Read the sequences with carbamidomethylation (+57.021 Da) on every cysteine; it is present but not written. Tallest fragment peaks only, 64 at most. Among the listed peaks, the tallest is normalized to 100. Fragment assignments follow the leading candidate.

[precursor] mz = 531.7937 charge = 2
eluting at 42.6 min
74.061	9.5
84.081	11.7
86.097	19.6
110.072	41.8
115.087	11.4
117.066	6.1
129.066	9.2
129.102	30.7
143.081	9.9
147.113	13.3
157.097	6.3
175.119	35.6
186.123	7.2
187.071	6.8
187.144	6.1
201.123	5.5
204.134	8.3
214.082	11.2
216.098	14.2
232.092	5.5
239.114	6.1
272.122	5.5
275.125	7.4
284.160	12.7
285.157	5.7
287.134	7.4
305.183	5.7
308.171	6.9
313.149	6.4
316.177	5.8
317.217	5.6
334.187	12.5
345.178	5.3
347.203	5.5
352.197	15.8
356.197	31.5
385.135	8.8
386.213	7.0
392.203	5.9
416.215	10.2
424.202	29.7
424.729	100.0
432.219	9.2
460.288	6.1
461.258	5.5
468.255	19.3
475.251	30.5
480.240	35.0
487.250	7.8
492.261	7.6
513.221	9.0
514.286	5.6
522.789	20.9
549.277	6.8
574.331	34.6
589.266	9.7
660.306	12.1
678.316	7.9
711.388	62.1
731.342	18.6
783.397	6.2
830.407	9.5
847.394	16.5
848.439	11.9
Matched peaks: imm T (74.061) | imm L/I (86.097) | imm H (110.072) | y1 (175.119) | a2 (187.144) | internal-TH (239.114) | internal-HH (275.125) | b3-H2O (334.187) | y3 (347.203) | b3 (352.197) | y6++ (356.197) | y7-NH3++ (416.215) | y7++ (424.729) | y4 (460.288) | y8++ (475.251) | p-H2O++ (522.789) | y5 (574.331) | y6 (711.388)
Likeliest peptide: LTHHNLATR 99%
Modifications: none
Calculated monoisotopic mass: 1061.5730 Da
Bonds covered: 7 of 8
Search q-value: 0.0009
Measured neutral mass: 1061.573 Da
Residues whose order the peaks leave open: A7-T8

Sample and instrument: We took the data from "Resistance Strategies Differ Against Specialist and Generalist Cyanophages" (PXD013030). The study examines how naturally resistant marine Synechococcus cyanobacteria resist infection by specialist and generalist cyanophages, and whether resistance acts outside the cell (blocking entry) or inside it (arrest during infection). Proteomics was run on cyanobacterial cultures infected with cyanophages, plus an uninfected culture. Sample conditions: organism: Synechococcus; treatment: cyanophage infection. Proteins were subjected to digestion with trypsin. Mass spectrometer Q Exactive, fragmentation HCD.